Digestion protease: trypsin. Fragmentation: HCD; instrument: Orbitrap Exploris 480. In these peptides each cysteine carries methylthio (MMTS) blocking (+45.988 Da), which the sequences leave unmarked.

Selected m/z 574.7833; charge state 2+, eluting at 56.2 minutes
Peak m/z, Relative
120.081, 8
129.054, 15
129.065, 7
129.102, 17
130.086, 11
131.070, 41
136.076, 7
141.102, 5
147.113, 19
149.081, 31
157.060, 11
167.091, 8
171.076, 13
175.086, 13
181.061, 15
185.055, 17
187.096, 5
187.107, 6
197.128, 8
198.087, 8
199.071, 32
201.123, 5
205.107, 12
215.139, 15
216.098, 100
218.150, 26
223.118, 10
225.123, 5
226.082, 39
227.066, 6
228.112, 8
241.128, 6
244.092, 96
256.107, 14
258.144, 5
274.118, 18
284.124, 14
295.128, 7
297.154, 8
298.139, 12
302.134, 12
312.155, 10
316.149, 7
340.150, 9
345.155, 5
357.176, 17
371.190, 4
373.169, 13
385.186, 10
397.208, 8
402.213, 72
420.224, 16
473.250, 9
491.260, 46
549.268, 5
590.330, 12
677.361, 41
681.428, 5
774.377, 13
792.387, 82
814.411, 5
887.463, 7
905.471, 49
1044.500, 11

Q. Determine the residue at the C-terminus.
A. Lysine, K.

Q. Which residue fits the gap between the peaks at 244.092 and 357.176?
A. Gap: 113.084 | Match: leucine or isoleucine (L/I) | Residue mass: 113.084

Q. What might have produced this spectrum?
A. NEIDSVAW(ox)AK
ID confidence: high
Other possibilities: none

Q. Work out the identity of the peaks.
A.
- y(1)-H2O, 129.102
- y(1)-NH3, 130.086
- y(1), 147.113
- int. SV, 187.107
- y(2)-NH3, 201.123
- a(2), 216.098
- y(2), 218.150
- b(2)-H2O, 226.082
- b(2)-NH3, 227.066
- b(2), 244.092
- int. SVA, 258.144
- int. AW(ox), 274.118
- int. DSV-H2O, 284.124
- int. IDS-H2O, 298.139
- int. DSV, 302.134
- int. IDS, 316.149
- b(3)-NH3, 340.150
- int. AW(ox)A, 345.155
- b(3), 357.176
- int. DSVA, 373.169
- y(3)-H2O, 402.213
- y(3), 420.224
- y(4)-H2O, 473.250
- y(4), 491.260
- y(5), 590.330
- y(6), 677.361
- y(7)-H2O, 774.377
- y(7), 792.387
- y(8)-H2O, 887.463
- y(8), 905.471

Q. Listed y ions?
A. y1, y2, y3, y4, y5, y6, y7 and y8.

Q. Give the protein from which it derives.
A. Dynamin-related protein 1E (Mp_4g10080, A0AAF6B8B5), residues 600 to 609 (not unique: other genes encoding it, 1).